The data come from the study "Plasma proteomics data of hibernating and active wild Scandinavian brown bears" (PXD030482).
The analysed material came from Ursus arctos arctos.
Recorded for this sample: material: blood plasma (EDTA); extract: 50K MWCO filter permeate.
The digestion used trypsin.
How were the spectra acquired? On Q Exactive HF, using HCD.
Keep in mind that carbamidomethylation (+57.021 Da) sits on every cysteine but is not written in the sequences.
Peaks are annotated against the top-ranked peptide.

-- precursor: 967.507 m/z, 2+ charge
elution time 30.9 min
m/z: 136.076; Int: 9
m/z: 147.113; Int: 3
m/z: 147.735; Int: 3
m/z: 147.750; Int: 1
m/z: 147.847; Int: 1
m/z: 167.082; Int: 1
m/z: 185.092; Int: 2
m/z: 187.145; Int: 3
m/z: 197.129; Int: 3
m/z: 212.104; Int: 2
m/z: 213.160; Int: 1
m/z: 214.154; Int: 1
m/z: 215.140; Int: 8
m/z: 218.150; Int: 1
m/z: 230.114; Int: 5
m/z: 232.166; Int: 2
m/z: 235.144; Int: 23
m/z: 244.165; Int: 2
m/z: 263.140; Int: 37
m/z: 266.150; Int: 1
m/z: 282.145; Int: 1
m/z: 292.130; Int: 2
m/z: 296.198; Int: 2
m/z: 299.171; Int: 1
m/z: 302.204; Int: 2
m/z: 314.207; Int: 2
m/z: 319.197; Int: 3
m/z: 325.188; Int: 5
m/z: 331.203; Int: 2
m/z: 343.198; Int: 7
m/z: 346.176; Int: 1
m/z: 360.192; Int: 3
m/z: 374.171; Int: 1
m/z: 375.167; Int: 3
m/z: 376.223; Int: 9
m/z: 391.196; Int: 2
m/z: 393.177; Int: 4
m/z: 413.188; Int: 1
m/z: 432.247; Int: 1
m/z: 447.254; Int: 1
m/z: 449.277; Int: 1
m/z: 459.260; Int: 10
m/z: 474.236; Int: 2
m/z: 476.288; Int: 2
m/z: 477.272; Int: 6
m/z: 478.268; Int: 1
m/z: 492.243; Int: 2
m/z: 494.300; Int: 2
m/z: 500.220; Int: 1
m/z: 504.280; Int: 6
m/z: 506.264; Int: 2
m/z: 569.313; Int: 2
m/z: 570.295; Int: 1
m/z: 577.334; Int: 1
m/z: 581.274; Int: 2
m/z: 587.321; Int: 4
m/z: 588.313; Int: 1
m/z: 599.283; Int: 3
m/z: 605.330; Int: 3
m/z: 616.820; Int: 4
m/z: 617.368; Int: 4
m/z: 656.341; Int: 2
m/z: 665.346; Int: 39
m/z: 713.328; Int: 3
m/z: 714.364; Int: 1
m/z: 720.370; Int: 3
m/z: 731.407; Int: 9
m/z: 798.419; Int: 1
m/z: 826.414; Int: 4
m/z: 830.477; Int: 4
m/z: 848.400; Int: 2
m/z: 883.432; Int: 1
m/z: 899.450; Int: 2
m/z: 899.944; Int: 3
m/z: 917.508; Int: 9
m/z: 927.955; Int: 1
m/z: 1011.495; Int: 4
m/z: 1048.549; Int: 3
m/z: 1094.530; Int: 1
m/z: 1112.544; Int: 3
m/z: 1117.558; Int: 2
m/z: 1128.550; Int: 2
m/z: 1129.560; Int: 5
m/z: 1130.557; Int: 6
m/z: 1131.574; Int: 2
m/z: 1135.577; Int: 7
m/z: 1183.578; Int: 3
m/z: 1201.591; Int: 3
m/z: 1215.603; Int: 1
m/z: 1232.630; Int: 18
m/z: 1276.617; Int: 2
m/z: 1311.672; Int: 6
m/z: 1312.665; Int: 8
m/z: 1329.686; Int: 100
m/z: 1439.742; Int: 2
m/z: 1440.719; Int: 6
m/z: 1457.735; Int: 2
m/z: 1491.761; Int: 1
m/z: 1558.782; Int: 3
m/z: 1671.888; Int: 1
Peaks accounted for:
m/z 147.11: y(1)
m/z 218.15: y(2)
m/z 319.20: y(3)
m/z 447.25: y(4)
m/z 504.28: y(5)
m/z 617.37: y(6)
m/z 731.41: y(7)
m/z 830.48: y(8)
m/z 917.51: y(9)
m/z 459.26: y(9)++
m/z 1048.55: y(10)
m/z 1135.58: y(11)
m/z 1232.63: y(12)
m/z 616.82: y(12)++
m/z 1329.69: y(13)
m/z 665.35: y(13)++
m/z 1457.74: y(14)
m/z 1558.78: y(15)
m/z 1671.89: y(16)
m/z 263.14: b(2)
m/z 376.22: b(3)
m/z 477.27: b(4)
m/z 605.33: b(5)
m/z 1117.56: y(11)-H2O
m/z 1215.60: y(12)-NH3
m/z 1311.67: y(13)-H2O
m/z 1312.67: y(13)-NH3
m/z 656.34: y(13)-H2O++
m/z 1439.74: y(14)-H2O
m/z 1440.72: y(14)-NH3
m/z 720.37: y(14)-H2O++
m/z 587.32: b(5)-H2O
m/z 235.14: a(2)
m/z 449.28: a(4)
m/z 577.33: a(5)
m/z 167.08: internal-PS-H2O
m/z 185.09: internal-PS
m/z 187.15: internal-LT-CO
m/z 197.13: internal-LT-H2O
m/z 212.10: internal-TQ-H2O
m/z 213.16: internal-VL
m/z 215.14: internal-LT
m/z 230.11: internal-TQ
m/z 282.15: internal-PPS
m/z 296.20: internal-VLT-H2O
m/z 299.17: internal-LGQ
m/z 314.21: internal-VLT
m/z 325.19: internal-LTQ-H2O
m/z 343.20: internal-LTQ
m/z 413.19: internal-PPSM
m/z 500.22: internal-PPSMS
m/z 599.28: internal-PPSMSV
m/z 136.08: immonium Y
What it could be: {"YVLTQPPSMSVNLGQTAK": 0.99}
Modified residues: none
Chemical formula: C85H140N22O27S
Explained intensity: 80%
Bonds covered: 16 of 17
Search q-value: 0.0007
Order not shown by the fragments: Y1-V2